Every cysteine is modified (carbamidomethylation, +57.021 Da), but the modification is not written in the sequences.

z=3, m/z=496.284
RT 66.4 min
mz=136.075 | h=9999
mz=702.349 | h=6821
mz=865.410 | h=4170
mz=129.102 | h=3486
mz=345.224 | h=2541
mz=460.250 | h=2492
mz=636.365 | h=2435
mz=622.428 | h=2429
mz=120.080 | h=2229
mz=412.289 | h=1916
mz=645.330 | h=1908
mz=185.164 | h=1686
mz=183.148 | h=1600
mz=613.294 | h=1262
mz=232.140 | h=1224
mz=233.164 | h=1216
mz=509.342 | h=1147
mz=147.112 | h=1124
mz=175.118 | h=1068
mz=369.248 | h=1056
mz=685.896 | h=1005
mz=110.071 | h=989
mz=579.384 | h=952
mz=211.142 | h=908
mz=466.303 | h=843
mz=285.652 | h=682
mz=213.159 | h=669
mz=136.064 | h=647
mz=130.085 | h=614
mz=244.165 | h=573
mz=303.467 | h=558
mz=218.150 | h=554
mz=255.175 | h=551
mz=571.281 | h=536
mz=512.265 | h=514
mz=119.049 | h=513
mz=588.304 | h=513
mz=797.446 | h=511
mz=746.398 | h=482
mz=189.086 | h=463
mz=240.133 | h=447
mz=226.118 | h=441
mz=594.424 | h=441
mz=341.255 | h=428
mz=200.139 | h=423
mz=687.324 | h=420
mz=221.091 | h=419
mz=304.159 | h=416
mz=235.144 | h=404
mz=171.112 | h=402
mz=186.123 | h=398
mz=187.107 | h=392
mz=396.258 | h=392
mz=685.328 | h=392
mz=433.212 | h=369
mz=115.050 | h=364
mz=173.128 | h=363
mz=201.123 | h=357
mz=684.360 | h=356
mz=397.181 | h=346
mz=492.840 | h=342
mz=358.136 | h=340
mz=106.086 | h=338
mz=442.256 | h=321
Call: AKVLPIYGGQDIGR (prob. 99%)
Chemical formula: C67H111N19O19; Theoretical neutral mass: 1485.8304 Da; Share of listed intensity explained: 62%; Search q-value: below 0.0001; Source protein: DEAD-box ATP-dependent RNA helicase CshA (cshA, A0ABM5M4I0); Measured neutral mass: 1485.830 Da; Stretches of unproven order: A1-K2, V3-L4
Identified fragments: internal-GG = 115.05, imm Y = 136.08, internal-IG = 171.11, y1 = 175.12, internal-LP-CO = 183.15, internal-VL-CO = 185.16, b2 = 200.14, internal-LP = 211.14, internal-VL = 213.16, internal-YG = 221.09, y2 = 232.14, b5++ = 255.18, y5-H2O++ = 285.65, internal-KVL = 341.26, y3 = 345.22, internal-GGQD = 358.14, b4 = 412.29, y8++ = 433.21, y4 = 460.25, b5 = 509.34, y5-NH3 = 571.28, y5 = 588.30, b6 = 622.43, y6 = 645.33, y7-NH3 = 685.33, y7 = 702.35, y8 = 865.41

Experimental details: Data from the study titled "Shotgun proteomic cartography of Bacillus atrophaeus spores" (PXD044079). organism=Bacillus atrophaeus ATCC 9372. The sample: strain: ATCC 9372; material: spores; extract: SDS-PAGE single band, trypsin digest. Proteolysis: trypsin. Instrument used: Q Exactive HF.